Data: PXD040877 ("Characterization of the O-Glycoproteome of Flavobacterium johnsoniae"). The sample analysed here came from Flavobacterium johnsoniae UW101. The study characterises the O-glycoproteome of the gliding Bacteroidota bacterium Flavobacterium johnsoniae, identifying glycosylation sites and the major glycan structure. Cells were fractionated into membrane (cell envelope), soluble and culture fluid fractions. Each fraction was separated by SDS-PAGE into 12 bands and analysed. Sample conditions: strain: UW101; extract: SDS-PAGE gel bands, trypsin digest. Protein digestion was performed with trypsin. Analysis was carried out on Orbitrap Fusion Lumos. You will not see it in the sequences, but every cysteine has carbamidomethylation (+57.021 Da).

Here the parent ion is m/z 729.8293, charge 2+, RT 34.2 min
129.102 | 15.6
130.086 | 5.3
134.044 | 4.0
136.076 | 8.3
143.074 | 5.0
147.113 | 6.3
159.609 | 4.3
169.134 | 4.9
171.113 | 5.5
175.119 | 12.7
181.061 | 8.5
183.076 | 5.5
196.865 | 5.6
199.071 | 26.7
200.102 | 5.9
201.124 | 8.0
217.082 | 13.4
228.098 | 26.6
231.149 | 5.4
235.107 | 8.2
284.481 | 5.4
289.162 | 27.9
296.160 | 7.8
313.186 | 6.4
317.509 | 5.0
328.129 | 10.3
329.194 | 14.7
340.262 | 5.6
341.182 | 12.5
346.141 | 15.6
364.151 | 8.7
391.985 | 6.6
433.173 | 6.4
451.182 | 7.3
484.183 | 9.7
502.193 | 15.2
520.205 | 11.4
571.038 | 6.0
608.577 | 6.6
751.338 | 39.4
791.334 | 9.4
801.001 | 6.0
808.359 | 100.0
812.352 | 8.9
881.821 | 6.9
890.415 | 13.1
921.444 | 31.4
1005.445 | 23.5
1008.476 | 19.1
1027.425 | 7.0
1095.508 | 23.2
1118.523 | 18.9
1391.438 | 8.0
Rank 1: [Acetyl]-SSFSSIGPSYDNR 0.85
Modifications: acetylation on the N-terminus
Formula: C62H91N17O24
Explained intensity: 55%
Backbone bonds with an ion: 8 of 12
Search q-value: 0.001
Order not shown by the fragments: S1-S2, P8-D11
Fragment matches: 175.119: y_1; 289.162: y_2; 751.338: y_6; 808.359: y_7; 921.444: y_8; 1008.476: y_9; 1095.508: y_10; 217.082: b_2; 364.151: b_3; 451.182: b_4; 791.334: y_7-17; 199.071: b_2-18; 346.141: b_3-18; 433.173: b_4-18; 520.205: b_5-18; 171.113: internal IG; 201.124: internal SI; 235.107: internal SF; 136.076: imm Y